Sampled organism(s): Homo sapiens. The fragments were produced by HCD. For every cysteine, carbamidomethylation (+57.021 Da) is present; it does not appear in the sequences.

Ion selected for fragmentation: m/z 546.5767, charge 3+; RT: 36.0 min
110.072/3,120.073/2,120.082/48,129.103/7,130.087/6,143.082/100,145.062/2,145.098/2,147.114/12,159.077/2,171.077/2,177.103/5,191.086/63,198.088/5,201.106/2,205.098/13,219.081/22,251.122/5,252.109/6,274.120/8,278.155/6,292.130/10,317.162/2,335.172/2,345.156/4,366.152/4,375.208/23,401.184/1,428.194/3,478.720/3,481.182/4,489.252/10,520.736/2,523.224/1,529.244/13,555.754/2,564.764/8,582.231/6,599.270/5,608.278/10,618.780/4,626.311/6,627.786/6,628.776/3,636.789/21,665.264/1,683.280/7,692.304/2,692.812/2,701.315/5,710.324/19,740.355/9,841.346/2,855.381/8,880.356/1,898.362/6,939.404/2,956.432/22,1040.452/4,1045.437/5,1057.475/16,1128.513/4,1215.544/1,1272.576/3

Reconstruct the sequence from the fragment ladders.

Precursor (3+) at m/z 546.5767: neutral mass 1636.708 Da.

The y series goes from the C-terminus, and its starting value is water plus a proton (19.018):
y1 147.114: +128.096 = K
y2 278.155: +131.041 = M
y3 375.208: +97.053 = P
y4 489.252: +114.044 = N
y5 626.311: +137.059 = H
y6 740.355: +114.044 = N
y7 855.381: +115.026 = D
y8 956.432: +101.051 = T
y9 1057.475: +101.043 = T
y10 1128.513: +71.038 = A
y11 1215.544: +87.031 = S
y12 1272.576: +57.032 = G
The gap from the last y ion to the whole peptide (MH+) is 365.14, which corresponds to an unresolved gap

b ladder (N-terminus first), start = proton (1.007):
b2 219.081: +218.074 = a gap that may be A + M(+15.99), or M + S (this step gives no order)
b3 366.152: +147.071 = F
b ion 898.362: +532.210 = an unresolved gap

Putting the steps together: [218.074 Da]FGSATTDNHNPMK. This is not a full sequence.

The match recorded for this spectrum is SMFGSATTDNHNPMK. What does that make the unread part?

Gap 218.074 -> SM (218.073)
Total: 1636.697 Da calculated, 1636.708 Da from the precursor.

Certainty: almost certain, 99%
Peak assignments:
| m/z | ion |
|---|---|
| 110.07 | Imm-H |
| 120.08 | Imm-F |
| 129.10 | y1-H2O |
| 130.09 | y1-NH3 |
| 145.06 | int GS |
| 147.11 | y1 |
| 159.08 | int SA |
| 177.10 | int FG-CO |
| 191.09 | a2 |
| 205.10 | int FG |
| 219.08 | b2 |
| 252.11 | int NH |
| 274.12 | int FGS-H2O |
| 278.16 | y2 |
| 292.13 | int FGS |
| 366.15 | b3 |
| 375.21 | y3 |
| 428.19 | y7 2+ |
| 478.72 | y8 2+ |
| 481.18 | int DNHN |
| 489.25 | y4 |
| 520.74 | y9-NH3 2+ |
| 529.24 | y9 2+ |
| 555.75 | y10-H2O 2+ |
| 564.76 | y10 2+ |
| 599.27 | y11-H2O 2+ |
| 608.28 | y11 2+ |
| 626.31 | y5 |
| 627.79 | y12-H2O 2+ |
| 636.79 | y12 2+ |
| 701.32 | y13-H2O 2+ |
| 710.32 | y13 2+ |
| 740.36 | y6 |
| 855.38 | y7 |
| 880.36 | b9-H2O |
| 898.36 | b9 |
| 939.40 | y8-NH3 |
| 956.43 | y8 |
| 1040.45 | y9-NH3 |
| 1057.48 | y9 |
| 1128.51 | y10 |
| 1215.54 | y11 |
| 1272.58 | y12 |